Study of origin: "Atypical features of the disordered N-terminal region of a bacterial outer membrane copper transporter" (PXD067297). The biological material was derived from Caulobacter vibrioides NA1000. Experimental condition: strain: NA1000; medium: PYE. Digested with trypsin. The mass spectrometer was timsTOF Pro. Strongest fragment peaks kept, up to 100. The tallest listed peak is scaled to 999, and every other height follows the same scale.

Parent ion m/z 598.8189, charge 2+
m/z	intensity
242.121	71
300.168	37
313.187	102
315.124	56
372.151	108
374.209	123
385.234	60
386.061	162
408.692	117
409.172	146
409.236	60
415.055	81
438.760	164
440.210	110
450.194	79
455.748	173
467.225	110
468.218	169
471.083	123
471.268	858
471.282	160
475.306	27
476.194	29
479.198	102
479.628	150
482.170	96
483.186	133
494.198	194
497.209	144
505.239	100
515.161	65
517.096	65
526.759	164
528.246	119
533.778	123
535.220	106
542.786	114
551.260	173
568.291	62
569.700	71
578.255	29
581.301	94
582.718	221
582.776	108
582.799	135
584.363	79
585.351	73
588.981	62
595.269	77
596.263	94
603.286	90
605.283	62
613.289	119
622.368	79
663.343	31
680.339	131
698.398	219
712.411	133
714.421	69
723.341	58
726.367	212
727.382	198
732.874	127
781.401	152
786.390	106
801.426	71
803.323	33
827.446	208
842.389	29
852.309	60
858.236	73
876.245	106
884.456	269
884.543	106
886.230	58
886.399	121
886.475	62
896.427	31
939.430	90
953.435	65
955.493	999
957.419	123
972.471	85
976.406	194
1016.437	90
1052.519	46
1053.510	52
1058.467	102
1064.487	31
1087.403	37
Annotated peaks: [(374.209, "y3 +AQR"), (471.268, "y4 +P"), (712.411, "y6 +QI"), (827.446, "y7 +D"), (884.456, "y8 +G"), (955.493, "y9 +A"), (313.187, "b3 +LQA"), (613.289, "b6 +GDQ"), (726.367, "b7 +I"), (533.778, "y10-NH3++"), (467.225, "b5-H2O"), (468.218, "b5-NH3"), (596.263, "b6-NH3"), (372.151, "internal-QAGD")]
Leading candidate: LQAGDQIPAQR 99%
PTMs: none
Chemical formula: C50H85N17O17
Theoretical neutral mass: 1195.6309 Da
Explained intensity: 33%
Backbone bonds with an ion: 7 of 10
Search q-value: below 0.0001
From protein: ARO8 family aminotransferase/HTH DNA-binding protein (CCNA_03215, A0A0H3CE95)
Position in protein: 65-75
Species: Caulobacter vibrioides
Neutral mass: 1195.623 Da